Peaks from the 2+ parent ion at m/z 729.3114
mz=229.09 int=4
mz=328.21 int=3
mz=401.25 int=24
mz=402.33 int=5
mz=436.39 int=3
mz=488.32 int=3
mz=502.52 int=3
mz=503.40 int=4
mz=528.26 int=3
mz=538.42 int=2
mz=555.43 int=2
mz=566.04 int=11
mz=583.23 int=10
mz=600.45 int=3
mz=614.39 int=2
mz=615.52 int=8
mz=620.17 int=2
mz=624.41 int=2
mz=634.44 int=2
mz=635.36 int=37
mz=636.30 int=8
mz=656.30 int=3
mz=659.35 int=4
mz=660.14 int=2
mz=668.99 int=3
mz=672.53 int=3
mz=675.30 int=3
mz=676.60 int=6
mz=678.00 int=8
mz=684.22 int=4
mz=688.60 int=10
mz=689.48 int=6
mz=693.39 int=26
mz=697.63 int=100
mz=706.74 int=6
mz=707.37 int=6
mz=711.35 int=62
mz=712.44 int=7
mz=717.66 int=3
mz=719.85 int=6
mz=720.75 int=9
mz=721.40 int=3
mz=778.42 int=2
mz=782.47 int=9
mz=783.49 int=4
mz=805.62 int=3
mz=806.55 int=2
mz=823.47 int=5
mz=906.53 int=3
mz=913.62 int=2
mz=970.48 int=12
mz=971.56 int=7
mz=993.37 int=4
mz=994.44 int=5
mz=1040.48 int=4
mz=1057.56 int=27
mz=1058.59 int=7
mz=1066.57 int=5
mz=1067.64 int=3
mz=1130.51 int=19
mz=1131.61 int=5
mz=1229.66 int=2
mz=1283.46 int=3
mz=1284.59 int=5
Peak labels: 401.25 = y3+, 538.42 = y4+, 635.36 = y5+, 782.47 = y6+, 970.48 = y8+, 1130.51 = y9+, 566.04 = y9++, 1229.66 = y10+, 615.52 = y10++, 672.53 = y11++, 229.09 = b2+, 328.21 = b3+, 488.32 = b4+, 823.47 = b7+, 1057.56 = b9+, 1283.46 = b11+, 528.26 = b5-NH3+, 659.35 = b6-NH3+, 1040.48 = b9-NH3+, 402.33 = y3+ isotope, 636.30 = y5+ isotope, 783.49 = y6+ isotope, 971.56 = y8+ isotope, 1058.59 = b9+ isotope, 1131.61 = y9+ isotope
Best candidate: [Carbamidomethyl]-GNVC[Carbamidomethyl]GMM[Oxidation]PHPER (prob. 75%); something unlisted (prob. 25%)
Neutral mass: 1456.608 Da

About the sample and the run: Taxon: Staphylococcus aureus subsp. aureus str. Newman. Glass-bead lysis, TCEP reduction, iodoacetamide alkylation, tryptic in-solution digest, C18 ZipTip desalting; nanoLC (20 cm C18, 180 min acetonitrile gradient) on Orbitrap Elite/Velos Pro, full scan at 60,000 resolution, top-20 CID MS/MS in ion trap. Recorded for this sample: strain: Newman; material: cells; medium: chemically defined medium without methionine; treatment: methionine addition after methionine deprivation; dose: 10 mM methionine; time: 60 min after methionine addition; method: Orbitrap Elite, label-free. Proteins were digested with trypsin. Which fragmentation method? CID. Expect fragment mass errors of up to 0.5 m/z.